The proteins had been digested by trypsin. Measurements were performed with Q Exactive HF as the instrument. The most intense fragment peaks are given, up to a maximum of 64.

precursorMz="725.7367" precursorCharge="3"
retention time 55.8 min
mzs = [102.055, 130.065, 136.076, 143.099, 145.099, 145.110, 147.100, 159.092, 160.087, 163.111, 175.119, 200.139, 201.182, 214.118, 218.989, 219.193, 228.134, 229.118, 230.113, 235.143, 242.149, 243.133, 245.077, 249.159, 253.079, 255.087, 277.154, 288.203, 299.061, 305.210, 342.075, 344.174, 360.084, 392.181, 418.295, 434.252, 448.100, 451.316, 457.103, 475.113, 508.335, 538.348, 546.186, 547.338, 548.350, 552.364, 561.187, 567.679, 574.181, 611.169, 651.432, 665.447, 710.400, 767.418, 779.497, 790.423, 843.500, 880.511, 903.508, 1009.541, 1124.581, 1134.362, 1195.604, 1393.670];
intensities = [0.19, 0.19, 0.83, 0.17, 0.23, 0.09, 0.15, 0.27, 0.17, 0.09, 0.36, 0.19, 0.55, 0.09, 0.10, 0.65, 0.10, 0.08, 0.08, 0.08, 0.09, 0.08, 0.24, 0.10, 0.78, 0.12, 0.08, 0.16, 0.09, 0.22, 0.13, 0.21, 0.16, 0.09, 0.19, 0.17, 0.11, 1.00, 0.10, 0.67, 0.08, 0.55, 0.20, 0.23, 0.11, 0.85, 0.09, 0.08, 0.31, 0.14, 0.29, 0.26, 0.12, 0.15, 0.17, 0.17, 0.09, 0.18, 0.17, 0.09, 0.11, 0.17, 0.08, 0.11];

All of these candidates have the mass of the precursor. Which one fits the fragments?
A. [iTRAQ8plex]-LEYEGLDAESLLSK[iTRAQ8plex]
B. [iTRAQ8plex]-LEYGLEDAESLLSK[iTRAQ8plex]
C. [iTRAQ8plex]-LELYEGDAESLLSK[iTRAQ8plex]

Answer: B
b and y ions with a match: 9 for A, 11 for B and 8 for C.

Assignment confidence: 99%
Matched peaks: 451.32 y(1), 136.08 imm(Y), 538.35 y(2), 651.43 y(3), 547.34 b(2), 305.21 cleaved tag, 102.06 imm(E), 418.30 b(1), 880.51 b(5), 767.42 b(4), 710.40 b(3), 1124.58 b(7), 1393.67 b(10)-H2O, 1009.54 b(6), 1195.60 b(8)